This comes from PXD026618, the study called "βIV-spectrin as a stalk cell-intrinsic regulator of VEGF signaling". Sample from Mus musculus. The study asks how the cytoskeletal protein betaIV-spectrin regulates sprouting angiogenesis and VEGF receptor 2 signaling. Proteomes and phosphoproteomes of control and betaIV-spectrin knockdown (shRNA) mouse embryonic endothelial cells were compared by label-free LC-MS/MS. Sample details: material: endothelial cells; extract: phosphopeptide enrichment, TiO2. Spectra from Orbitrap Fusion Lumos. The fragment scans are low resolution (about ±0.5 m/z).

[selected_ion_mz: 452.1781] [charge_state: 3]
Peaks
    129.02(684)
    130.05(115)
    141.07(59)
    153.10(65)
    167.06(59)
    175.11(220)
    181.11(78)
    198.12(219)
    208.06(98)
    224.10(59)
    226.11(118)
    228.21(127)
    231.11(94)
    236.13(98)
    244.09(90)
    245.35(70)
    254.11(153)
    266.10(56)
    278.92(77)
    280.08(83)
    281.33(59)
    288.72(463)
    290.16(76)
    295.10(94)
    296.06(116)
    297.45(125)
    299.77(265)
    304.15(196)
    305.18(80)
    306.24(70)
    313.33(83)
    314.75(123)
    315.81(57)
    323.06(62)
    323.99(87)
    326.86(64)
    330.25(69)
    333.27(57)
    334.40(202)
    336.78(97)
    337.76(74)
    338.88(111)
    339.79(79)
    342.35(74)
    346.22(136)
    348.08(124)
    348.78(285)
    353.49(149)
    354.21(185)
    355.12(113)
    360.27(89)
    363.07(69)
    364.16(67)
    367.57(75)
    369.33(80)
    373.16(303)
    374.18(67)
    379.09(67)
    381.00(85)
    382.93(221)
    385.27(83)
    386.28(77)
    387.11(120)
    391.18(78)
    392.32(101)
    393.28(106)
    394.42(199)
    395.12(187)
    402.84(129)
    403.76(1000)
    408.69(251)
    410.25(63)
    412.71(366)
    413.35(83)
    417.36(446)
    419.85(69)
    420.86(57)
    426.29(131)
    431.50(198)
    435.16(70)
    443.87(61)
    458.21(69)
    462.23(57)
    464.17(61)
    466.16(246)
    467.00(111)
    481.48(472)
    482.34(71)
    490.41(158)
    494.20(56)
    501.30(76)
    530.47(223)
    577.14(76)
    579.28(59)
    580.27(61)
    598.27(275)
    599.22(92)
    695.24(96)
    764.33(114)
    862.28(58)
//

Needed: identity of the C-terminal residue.
Arginine, symbol R.

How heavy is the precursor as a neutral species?
1353.512 Da, from (m/z − 1.00728) × 3.

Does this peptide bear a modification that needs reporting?
Yes. Modification list: phosphorylation on S3, phosphorylation on S5 and phosphorylation on S8.

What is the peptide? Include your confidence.
VKS[+79.9663]PS[+79.9663]PKS[+79.9663]ER (99%)

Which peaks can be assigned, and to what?
288.72	y6+++
373.16	y3-H3PO4
348.78	y5++
175.11	y1
198.12	b3++ or b4-H3PO4++
304.15	y2
395.12	b3
228.21	b2
501.30	y4-H3PO4
374.18	y3-H3PO4 iso1
579.28	y9-H3PO4++
862.28	y7-H3PO4